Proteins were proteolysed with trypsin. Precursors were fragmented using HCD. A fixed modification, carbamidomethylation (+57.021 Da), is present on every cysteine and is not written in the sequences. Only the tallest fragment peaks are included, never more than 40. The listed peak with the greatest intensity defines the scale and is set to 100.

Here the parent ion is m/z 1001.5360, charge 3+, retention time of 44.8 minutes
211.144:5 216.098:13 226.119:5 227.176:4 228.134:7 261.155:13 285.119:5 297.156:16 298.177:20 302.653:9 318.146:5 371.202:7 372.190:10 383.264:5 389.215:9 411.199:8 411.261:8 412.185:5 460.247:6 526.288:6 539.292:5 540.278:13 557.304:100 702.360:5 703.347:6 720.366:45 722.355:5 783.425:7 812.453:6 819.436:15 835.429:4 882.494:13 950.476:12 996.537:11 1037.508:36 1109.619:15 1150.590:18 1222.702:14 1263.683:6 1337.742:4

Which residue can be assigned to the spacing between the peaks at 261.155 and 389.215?
That is a gap of 128.060, so it matches glutamine (Q) (residue mass 128.059).

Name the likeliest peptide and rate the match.
SPLIDKEVNLLNTNSTLISMVYPAQNK (high, 99%)

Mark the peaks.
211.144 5 internal-PL
216.098 13 internal-NT
226.119 5 unknown
227.176 4 internal-LI
228.134 7 internal-NL
261.155 13 y2
285.119 5 unknown
297.156 16 internal-PAQ
298.177 20 b3
302.653 9 unknown
318.146 5 internal-SMV
371.202 7 y3-H2O
372.190 10 y3-NH3
383.264 5 a4
389.215 9 y3
411.199 8 internal-PAQN
411.261 8 b4
412.185 5 unknown
460.247 6 y4
526.288 6 b5
539.292 5 unknown
540.278 13 y5-NH3
557.304 100 y5
702.360 5 unknown
703.347 6 y6-NH3
720.366 45 y6
722.355 5 unknown
783.425 7 b7
812.453 6 unknown
819.436 15 y7
835.429 4 unknown
882.494 13 b8
950.476 12 y8
996.537 11 b9
1037.508 36 y9
1109.619 15 b10
1150.590 18 y10
1222.702 14 b11
1263.683 6 y11
1337.742 4 unknown

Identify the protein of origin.
NAD(P) transhydrogenase, mitochondrial (A0A068Y5L2), residues 121 to 147.

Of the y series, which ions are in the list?
y2, y3, y4, y5, y6, y7, y8, y9, y10 and y11.

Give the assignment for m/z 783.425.
m/z 783.425 is labelled b7, which refers to the first 7 residues (SPLIDKE), charge 1+.

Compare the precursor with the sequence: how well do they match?
The error is +2.2 ppm, given a calculated m/z of 1001.5338.